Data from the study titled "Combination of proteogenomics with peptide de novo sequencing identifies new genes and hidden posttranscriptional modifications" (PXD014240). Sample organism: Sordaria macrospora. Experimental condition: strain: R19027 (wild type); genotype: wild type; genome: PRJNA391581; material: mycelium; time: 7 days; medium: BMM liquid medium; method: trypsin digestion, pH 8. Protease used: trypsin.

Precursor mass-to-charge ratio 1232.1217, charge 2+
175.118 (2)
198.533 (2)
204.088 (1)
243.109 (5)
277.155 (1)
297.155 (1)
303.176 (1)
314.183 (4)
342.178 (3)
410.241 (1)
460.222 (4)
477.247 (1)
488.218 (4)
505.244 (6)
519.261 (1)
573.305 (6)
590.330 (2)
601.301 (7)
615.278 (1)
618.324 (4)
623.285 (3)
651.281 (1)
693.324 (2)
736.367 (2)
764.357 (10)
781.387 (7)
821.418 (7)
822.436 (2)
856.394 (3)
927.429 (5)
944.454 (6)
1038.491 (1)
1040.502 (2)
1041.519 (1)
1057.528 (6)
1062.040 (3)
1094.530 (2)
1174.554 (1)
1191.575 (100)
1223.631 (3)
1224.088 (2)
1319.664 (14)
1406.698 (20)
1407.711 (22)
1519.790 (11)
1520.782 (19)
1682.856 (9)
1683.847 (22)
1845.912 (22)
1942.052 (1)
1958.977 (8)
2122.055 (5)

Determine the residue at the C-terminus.
Arginine (R)

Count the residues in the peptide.
Residue count: 22.

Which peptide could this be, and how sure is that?
AGNVYLYYLSKPGSEGYANIQR
Chance of being right: 0.99

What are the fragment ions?
- 175.118: y1
- 303.176: y2
- 821.418: y7
- 1094.530: y10
- 1191.575: y11
- 1319.664: y12
- 1406.698: y13
- 1519.790: y14
- 1682.856: y15
- 1845.912: y16
- 1958.977: y17
- 2122.055: y18
- 243.109: b3
- 342.178: b4
- 505.244: b5
- 618.324: b6
- 781.387: b7
- 944.454: b8
- 1057.528: b9
- 1174.554: y11-NH3
- 488.218: b5-NH3
- 601.301: b6-NH3
- 764.357: b7-NH3
- 927.429: b8-NH3
- 1040.502: b9-NH3
- 314.183: a4
- 477.247: a5
- 590.330: a6
- 277.155: internal YL
- 1407.711: y13 iso1
- 1520.782: y14 iso1

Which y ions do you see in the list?
y1, y2, y7, y10, y11, y12, y13, y14, y15, y16, y17 and y18.

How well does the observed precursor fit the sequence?
Expected m/z 1232.1188; deviation +2.4 ppm.

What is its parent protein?
Fucose-specific lectin (SMACR_08704, A0A8S8ZP26), residues 240 to 261.

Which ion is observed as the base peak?
m/z 1191.575 corresponds to y11, i.e. the last 11 residues (PGSEGYANIQR), charge 1+.